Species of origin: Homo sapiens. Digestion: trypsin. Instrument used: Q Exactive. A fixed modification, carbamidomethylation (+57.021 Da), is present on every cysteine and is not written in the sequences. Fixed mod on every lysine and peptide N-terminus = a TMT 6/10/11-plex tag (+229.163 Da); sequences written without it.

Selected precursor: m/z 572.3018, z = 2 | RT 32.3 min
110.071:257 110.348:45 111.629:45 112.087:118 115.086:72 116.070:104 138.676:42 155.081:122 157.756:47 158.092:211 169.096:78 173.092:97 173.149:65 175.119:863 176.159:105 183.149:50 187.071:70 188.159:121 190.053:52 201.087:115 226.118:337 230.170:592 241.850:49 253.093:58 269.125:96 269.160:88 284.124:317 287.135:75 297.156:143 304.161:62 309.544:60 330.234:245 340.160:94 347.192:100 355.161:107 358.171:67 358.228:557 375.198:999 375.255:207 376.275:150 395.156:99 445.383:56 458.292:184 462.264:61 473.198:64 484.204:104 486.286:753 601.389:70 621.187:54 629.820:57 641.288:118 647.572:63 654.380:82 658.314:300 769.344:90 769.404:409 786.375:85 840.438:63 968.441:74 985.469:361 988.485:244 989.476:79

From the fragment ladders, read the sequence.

Precursor m/z 572.3018, charge 2+, neutral mass 1142.589 Da.

The y series is read from the C-terminus and starts from water plus a proton (19.018):
y1 175.119: +156.101 = R
y2 304.161: +129.042 = E
y3 375.198: +71.037 = A
y ion 658.314: +283.116 = a gap, perhaps P + W
y ion 786.375: +128.061 = Q
Remaining mass between the last y ion and MH+: 357.22 = Q with the terminal +229.16

In the b series, reading runs from the N-terminus and begins at a proton (1.007):
b1 358.228: +357.221 = Q with the terminal +229.16
b2 486.286: +128.058 = Q
b4 654.380: +168.094 = a gap, perhaps A + P
b5 769.404: +115.024 = D
b6 840.438: +71.034 = A
(MH+ - H2O) less the final b ion: 285.15 = a gap, perhaps E + R, or V + W

Putting the steps together: QQ[gap 168.094]DAER. This is not a full sequence.

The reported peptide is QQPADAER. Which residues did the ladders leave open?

PA accounts for the 168.094 gap (calc. 168.090).
The peptide's calculated mass is 1142.588 Da.

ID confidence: 99%
Identified fragments: 112.087 (immonium R-NH3), 158.092 (y1-NH3), 169.096 (PA internal), 173.092 (AE-CO internal), 175.119 (y1), 187.071 (AD internal), 201.087 (AE internal), 226.118 (QP internal), 230.170 (intact tag), 284.124 (PAD internal), 287.135 (y2-NH3), 297.156 (QPA internal), 304.161 (y2), 330.234 (a1), 355.161 (PADA internal), 358.171 (y3-NH3), 358.228 (b1), 375.198 (y3), 458.292 (a2), 473.198 (y4-NH3), 484.204 (PADAE internal), 486.286 (b2), 641.288 (y6-NH3), 654.380 (b4), 658.314 (y6), 769.344 (y7-NH3), 769.404 (b5), 786.375 (y7), 840.438 (b6)